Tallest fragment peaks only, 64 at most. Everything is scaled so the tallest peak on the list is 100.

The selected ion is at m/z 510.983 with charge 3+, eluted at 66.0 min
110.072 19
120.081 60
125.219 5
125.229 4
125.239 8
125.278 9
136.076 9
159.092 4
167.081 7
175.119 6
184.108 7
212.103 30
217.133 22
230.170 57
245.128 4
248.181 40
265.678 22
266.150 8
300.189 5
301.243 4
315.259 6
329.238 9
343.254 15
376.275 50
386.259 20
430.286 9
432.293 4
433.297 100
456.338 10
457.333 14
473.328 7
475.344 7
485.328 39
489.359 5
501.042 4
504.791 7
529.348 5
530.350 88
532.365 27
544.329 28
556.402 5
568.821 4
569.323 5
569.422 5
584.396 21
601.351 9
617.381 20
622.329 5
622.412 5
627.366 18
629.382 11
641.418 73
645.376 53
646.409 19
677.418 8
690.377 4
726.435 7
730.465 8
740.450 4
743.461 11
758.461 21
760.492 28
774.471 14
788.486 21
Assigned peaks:
| m/z | ion |
|---|---|
| 376.275 | y1+ +K(+229.16) |
| 433.297 | y2+ +G |
| 532.365 | y3+ +V |
| 646.409 | y4+ +N |
| 743.461 | y5+ +P |
| 329.238 | b1+ +(+229.16)-V |
| 386.259 | b2+ +G |
| 485.328 | b3+ +V |
| 584.396 | b4+ +V |
| 641.418 | b5+ +G |
| 788.486 | b6+ +F |
| 629.382 | y4-NH3+ |
| 726.435 | y5-NH3+ |
| 301.243 | a1+ |
| 457.333 | a3+ |
| 556.402 | a4+ |
| 760.492 | a6+ |
| 184.108 | PN-CO internal |
| 212.103 | PN internal |
| 217.133 | FP-CO internal |
| 245.128 | FP internal |
| 120.081 | imm F |
| 230.170 | whole tag |
Peptide call: (+229.16)-VGVVGFPNVGK(+229.16)
Posterior probability: 0.99
Theoretical neutral mass: 1529.9335 Da; Share of listed intensity explained: 55%; Backbone bonds with an ion: 10 of 10; Precursor neutral mass: 1529.927 Da

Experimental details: Sample species: Gadus morhua. Conditions of this sample: material: liver. Digestion protease: trypsin. For these measurements the instrument was Q Exactive and fragmentation was done by HCD.